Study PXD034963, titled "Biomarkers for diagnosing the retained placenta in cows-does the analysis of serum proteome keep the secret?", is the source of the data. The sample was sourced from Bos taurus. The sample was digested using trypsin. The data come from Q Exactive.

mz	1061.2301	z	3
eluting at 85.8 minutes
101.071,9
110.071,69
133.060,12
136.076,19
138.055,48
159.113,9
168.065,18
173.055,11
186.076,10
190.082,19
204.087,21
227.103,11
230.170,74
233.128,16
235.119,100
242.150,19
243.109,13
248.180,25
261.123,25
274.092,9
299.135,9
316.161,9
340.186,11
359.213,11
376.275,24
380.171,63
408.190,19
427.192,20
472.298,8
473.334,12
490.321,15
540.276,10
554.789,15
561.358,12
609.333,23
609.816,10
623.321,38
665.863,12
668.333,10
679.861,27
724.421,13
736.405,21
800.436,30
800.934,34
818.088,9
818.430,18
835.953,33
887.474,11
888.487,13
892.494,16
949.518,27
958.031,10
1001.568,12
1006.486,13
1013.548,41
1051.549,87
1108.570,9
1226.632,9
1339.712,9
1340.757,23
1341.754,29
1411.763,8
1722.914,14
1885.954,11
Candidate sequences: {"[+229.1629]-EIHHSFQHLLQALNQPSNQLQLSVGN": "very strong, 99%"}
PTMs: a TMT 6/10/11-plex tag on the N-terminus
Calculated mass: 3180.6631 Da
Bonds covered: 14 of 25
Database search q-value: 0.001
Observed mass: 3180.668 Da
Peptide ends: one end was not made by the enzyme
Explained peaks:
101.07 → Imm-Q
110.07 → Imm-H
133.06 → y1
173.06 → y2-NH3
190.08 → y2
230.17 → tag ion
299.14 → PSN internal
359.21 → b1
427.19 → NQPS internal
472.30 → b2
540.28 → PSNQL internal
554.79 → b7++
623.32 → b8++
668.33 → PSNQLQ internal
679.86 → b9++
736.41 → b10++
800.44 → b11++
800.93 → b11++ isotope
835.95 → b12++
892.49 → b13++
949.52 → b14++
1013.55 → b15++
1108.57 → b7
1226.63 → b19++